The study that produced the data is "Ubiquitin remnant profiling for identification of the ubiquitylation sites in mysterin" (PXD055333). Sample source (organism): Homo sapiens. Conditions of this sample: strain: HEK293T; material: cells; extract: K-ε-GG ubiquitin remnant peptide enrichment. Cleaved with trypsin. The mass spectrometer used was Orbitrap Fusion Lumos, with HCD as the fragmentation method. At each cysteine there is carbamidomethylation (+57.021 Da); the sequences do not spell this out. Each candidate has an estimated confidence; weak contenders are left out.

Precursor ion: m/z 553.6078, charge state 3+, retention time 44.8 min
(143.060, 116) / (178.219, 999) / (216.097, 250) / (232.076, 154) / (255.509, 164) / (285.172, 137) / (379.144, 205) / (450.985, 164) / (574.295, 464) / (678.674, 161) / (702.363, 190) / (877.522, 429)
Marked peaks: y5+ at 574.295, y6+ at 702.363, b2+ at 216.097
Call: TNEK[GG]EQLQGLNDR
Confidence in the match: 90%
PTMs: a diglycine remnant of ubiquitin on K4
Elemental formula: C66H111N23O27
Precursor error: -0.2 ppm
Intensity explained: 26%
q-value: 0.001
Species: Homo sapiens
Precursor neutral mass: 1657.802 Da
Order taken from the database: T1-N2, E3-L7, G9-R13